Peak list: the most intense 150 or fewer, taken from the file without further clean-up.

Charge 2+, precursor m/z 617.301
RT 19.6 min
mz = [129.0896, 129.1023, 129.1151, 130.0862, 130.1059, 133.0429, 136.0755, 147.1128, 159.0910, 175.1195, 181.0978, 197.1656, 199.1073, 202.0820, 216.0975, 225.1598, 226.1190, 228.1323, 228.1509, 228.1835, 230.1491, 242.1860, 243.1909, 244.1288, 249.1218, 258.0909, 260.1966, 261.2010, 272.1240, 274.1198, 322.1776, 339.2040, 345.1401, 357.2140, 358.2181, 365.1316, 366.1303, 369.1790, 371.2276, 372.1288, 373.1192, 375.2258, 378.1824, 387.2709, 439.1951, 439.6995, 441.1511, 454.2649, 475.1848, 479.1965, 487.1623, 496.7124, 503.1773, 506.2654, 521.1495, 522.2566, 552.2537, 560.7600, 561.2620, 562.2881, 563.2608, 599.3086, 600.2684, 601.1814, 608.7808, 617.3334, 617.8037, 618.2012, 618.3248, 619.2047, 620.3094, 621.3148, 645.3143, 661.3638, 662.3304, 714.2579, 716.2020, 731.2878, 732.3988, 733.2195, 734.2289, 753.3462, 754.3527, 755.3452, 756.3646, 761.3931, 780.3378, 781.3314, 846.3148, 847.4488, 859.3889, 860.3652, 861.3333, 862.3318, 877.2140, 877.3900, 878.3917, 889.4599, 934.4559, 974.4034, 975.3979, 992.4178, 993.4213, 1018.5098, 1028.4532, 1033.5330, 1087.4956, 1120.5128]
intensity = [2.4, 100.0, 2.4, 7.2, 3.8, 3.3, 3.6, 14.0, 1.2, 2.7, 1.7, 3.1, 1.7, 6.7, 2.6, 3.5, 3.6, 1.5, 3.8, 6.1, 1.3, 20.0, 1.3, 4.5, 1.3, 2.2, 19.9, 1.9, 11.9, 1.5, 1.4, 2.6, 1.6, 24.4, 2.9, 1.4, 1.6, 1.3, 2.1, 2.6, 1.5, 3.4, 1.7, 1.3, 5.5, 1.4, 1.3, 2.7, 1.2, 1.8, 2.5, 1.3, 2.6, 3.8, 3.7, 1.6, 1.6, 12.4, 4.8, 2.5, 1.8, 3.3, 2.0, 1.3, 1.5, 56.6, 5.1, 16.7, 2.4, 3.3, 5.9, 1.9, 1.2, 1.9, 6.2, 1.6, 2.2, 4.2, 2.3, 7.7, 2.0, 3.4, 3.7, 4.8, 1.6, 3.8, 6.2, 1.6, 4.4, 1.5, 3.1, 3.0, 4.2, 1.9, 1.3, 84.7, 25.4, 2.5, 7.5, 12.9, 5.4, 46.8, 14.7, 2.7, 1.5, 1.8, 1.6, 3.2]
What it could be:
1. LKDPC[+57.0215]NMDLK	0.99
Modified residues: carbamidomethylation on C5
Elemental formula: C51H88N14O17S2
Calculated monoisotopic mass: 1232.5893 Da
From protein: Serine peptidase inhibitor, Kunitz type 4 (SPINT4, A0A5F5PRM3)
Position in protein: 37-46
Organism: Equus caballus
Observed mass: 1232.587 Da
Specificity: one end was not made by the enzyme
Matched peaks:
- 129.1023: y(1)-H2O+
- 877.3900: y(7)+
- 992.4178: y(8)+
- 878.3917: y(7)+ isotope
- 357.2140: b(3)+
- 242.1860: b(2)+
- 260.1966: y(2)+
- 618.2012: int PC[+57.0215]NMD
- 993.4213: y(8)+ isotope
- 147.1128: y(1)+
- 974.4034: b(8)+
- 560.7600: y(9)++
- 130.0862: y(1)-NH3+
- 780.3378: y(6)+
- 620.3094: y(5)+
- 439.1951: y(7)++
- 561.2620: y(9)++ isotope
- 244.1288: int KD
- 731.2878: int PC[+57.0215]NMDL
- 130.1059: y(1)-H2O+ isotope
- 506.2654: y(4)+
- 521.1495: int C[+57.0215]NMD
- 225.1598: b(2)-NH3+
- 375.2258: y(3)+
- 133.0429: C(cam) immonium
- 619.2047: int PC[+57.0215]NMD isotope
- 1120.5128: y(9)+
- 859.3889: b(7)+
- 860.3652: y(7)-NH3+
- 358.2181: b(3)+ isotope
- 454.2649: b(4)+
- 503.1773: int PC[+57.0215]NM
- 339.2040: b(3)-H2O+
- 487.1623: int DPC[+57.0215]N
- 258.0909: int PC[+57.0215]
- 621.3148: y(5)+ isotope
- 261.2010: y(2)+ isotope
- 479.1965: b(8)-NH3++
- 1087.4956: b(9)+
- 373.1192: int DPC[+57.0215]
- 439.6995: y(7)++ isotope
- 243.1909: b(2)+ isotope
- 496.7124: y(8)++

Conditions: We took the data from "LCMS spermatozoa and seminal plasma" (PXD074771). The sample was obtained from Equus caballus. Recorded for this sample: material: seminal plasma. Enzymatic digestion was performed using trypsin. The instrument in this experiment was Q Exactive HF; ions were fragmented by HCD.